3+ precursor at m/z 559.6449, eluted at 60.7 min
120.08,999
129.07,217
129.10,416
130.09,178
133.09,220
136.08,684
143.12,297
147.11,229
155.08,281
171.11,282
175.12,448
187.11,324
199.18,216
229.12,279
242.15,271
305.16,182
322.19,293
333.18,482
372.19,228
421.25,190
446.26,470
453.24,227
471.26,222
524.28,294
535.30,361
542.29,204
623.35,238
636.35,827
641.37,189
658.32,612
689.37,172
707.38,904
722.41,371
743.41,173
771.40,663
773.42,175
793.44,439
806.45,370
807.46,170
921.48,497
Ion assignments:
| m/z | ion |
|---|---|
| 129.10 | y1-18 |
| 130.09 | y1-17 |
| 136.08 | imm. Y |
| 147.11 | y1 |
| 333.18 | y3 |
| 446.26 | y4 |
| 658.32 | b6 |
| 722.41 | y6 |
| 743.41 | a7 |
| 771.40 | b7 |
| 793.44 | y7 |
Peptide candidates:
1. GSDRLELLAYLLGEK (very strong)
Chemical formula: C75H125N19O24
Precursor mass error: -1.0 ppm
Matched intensity: 33%
Cleavages seen: 7 of 14
Protein match: Glutathione S-transferase kappa 1 (Gstk1, Q9DCM2)
Location: 199-213
Order taken from the database: G1-E6, Y10-L11, G13-E14

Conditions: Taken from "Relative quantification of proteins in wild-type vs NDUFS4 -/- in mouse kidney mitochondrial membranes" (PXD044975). The sample is from Mus musculus. Protein digestion was performed with trypsin. Spectra were acquired by HCD fragmentation; the instrument was Q Exactive HF.